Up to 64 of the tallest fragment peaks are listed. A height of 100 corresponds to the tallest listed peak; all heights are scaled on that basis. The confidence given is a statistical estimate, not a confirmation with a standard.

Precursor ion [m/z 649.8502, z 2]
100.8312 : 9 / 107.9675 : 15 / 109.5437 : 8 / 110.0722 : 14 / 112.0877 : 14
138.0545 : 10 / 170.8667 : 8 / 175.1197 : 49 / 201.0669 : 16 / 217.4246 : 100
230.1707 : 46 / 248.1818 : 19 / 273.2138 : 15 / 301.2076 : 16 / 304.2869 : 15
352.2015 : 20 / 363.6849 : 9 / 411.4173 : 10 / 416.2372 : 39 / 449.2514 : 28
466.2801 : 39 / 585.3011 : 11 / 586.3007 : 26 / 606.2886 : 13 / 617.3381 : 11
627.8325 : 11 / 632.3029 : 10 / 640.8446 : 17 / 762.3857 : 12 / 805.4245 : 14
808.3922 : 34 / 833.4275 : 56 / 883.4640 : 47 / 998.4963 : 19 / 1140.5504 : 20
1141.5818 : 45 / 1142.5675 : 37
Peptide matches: {"(+229.16)-ADGTTSAPPPR": "99%"}
PTMs: a TMT 6/10/11-plex tag on the N-terminus | Chemical formula: C52[13C]4H92N15[15N]O19 | Explained intensity: 49% | Bond coverage: 5 of 10 | Order not shown by the fragments: G3-S6
Peaks accounted for: {"175.1197": "y1", "466.2801": "y4", "883.4640": "y9", "998.4963": "y10", "301.2076": "b1", "416.2372": "b2", "762.3857": "b6", "833.4275": "b7", "352.2015": "y3-17", "449.2514": "y4-17", "273.2138": "a1", "805.4245": "a7", "640.8446": "prec-18(2+)", "112.0877": "immonium R-17", "230.1707": "cleaved tag"}

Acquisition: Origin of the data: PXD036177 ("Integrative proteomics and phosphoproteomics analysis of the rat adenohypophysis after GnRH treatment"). Taxon: Rattus norvegicus. Recorded for this sample: material: adenohypophysis; multiplexed conditions: negative control and GnRH (gonadorelin) treated. Cleaved with trypsin. Mass spectrometer Q Exactive HF, fragmentation HCD.